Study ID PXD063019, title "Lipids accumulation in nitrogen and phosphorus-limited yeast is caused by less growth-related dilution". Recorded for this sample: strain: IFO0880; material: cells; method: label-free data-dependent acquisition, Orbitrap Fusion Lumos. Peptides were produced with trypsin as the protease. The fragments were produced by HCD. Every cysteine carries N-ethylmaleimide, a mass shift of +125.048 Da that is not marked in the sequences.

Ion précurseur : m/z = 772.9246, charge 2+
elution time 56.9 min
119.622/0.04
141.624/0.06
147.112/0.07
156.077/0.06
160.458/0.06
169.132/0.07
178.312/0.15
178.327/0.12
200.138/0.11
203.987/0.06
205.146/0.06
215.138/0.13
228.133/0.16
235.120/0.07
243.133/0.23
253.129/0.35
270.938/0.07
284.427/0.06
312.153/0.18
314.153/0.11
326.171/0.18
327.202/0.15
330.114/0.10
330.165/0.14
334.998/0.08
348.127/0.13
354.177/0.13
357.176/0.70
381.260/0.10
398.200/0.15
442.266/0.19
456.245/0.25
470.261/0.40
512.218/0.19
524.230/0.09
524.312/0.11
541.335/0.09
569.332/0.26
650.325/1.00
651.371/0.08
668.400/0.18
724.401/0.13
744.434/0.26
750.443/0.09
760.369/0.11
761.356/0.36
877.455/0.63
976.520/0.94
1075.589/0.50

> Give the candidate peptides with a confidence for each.
- IENLVVVQPAQTPH	confident, 99%

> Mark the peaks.
y6	650.325
y9	976.520
b3	357.176
y8	877.455
y10	1075.589
b4	470.261
y7-NH3	761.356
y2	253.129
b5	569.332
int ENLV	456.245
b2	243.133
a4	442.266
b6	668.400
int NL	228.133
int NLV	327.202
int PAQT	398.200
a2	215.138
y3	354.177
int NL-CO	200.138
y7-H2O	760.369
a5	541.335
b7-NH3	750.443
b6-NH3	651.371
y2-H2O	235.120
y1	156.077

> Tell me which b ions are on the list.
b2, b3, b4, b5 and b6.